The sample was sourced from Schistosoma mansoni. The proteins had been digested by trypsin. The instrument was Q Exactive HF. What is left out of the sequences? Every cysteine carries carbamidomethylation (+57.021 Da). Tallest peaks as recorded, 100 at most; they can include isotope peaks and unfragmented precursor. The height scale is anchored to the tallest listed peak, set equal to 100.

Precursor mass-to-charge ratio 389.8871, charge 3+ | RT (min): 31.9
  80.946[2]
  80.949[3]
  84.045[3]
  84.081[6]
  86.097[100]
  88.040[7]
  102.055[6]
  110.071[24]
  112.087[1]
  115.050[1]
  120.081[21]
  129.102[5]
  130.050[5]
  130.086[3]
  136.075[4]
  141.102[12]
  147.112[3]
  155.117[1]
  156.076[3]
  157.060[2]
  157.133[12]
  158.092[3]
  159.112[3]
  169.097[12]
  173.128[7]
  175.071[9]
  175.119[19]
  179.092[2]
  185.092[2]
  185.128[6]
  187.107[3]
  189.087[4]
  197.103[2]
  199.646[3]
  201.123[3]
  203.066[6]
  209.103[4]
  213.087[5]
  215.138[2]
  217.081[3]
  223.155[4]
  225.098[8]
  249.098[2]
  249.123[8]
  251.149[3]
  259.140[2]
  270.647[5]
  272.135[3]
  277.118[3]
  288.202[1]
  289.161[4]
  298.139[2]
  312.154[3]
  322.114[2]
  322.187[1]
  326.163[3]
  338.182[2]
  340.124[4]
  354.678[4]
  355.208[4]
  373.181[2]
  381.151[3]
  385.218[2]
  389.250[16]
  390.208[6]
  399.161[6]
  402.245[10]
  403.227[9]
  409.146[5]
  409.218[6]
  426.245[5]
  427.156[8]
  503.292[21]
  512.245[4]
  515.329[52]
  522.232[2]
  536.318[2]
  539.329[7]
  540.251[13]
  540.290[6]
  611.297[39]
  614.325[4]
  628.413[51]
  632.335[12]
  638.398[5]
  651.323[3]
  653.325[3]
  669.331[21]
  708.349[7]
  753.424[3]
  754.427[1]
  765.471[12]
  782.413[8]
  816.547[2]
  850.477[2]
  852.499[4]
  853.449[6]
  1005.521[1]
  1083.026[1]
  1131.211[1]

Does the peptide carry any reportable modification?
Nope.

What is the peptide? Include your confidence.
{"LSDSHIIINR": "99%"}

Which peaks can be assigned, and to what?
175.119 is y1, 289.161 is y2, 402.245 is y3, 515.329 is y4, 628.413 is y5, 765.471 is y6, 852.499 is y7, 201.123 is b2, 653.325 is b6, 158.092 is y1-17, 272.135 is y2-17, 385.218 is y3-17, 298.139 is b3-18, 522.232 is b5-18, 173.128 is a2, 175.071 is int(SD-28), 197.103 is int(SH-28), 203.066 is int(SD), 223.155 is int(HI-28), 225.098 is int(SH), 251.149 is int(HI), 322.114 is int(DSH-18), 338.182 is int(SHI), 340.124 is int(DSH), 427.156 is int(SDSH), 86.097 is imm L/I, 88.040 is imm D, 110.071 is imm H, 112.087 is imm R-17
Apparently also in the isolation window: VSEPDVLAHAK [z=3] - 147.112 is y1, 187.107 is b2, 355.208 is y3, 426.245 is y4, 539.329 is y5, 638.398 is y6, 753.424 is y7, 850.477 is y8